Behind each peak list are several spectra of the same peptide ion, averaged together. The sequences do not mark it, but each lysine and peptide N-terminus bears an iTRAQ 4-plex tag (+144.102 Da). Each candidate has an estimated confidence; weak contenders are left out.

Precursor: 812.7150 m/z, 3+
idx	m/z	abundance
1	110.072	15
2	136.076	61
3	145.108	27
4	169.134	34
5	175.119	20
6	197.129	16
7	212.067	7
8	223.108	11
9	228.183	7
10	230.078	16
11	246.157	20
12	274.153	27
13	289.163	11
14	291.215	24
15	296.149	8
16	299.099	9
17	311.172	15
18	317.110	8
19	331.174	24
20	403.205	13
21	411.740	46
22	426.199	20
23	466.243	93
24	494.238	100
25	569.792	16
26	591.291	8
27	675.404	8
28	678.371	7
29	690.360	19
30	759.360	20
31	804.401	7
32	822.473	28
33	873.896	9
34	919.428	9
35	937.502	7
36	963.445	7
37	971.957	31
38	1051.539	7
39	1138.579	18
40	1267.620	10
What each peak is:
  175.119 y1
  289.163 y2
  403.205 y3
  675.404 y4
  822.473 y5
  411.740 y5(2+)
  937.502 y6
  1051.539 y7
  1138.579 y8
  569.792 y8(2+)
  1267.620 y9
  759.360 y11(2+)
  873.896 y13(2+)
  971.957 y15(2+)
  274.153 b1
  331.174 b2
  494.238 b3
  591.291 b4
  690.360 b5
  804.401 b6
  919.428 b7
  963.445 y15-NH3(2+)
  246.157 a1
  466.243 a3
  169.134 int(PV-CO)
  197.129 int(PV)
  230.078 int(ND)
  299.099 int(NDS-H2O)
  311.172 int(PVN)
  317.110 int(NDS)
  426.199 int(PVND)
  136.076 immonium Y
  145.108 whole tag
Interpretation: EGYPVNDSYESNDFKNNR
Confidence: 99%
Elemental formula: C99[13C]6H154N28[15N]2O37
Calculated mass: 2435.1233 Da
Matched intensity: 91%
Cleavages seen: 16 of 17
Order not shown by the fragments: S8-Y9

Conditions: In terms of species, the sample is from Plasmodium falciparum. Fragmentation by HCD.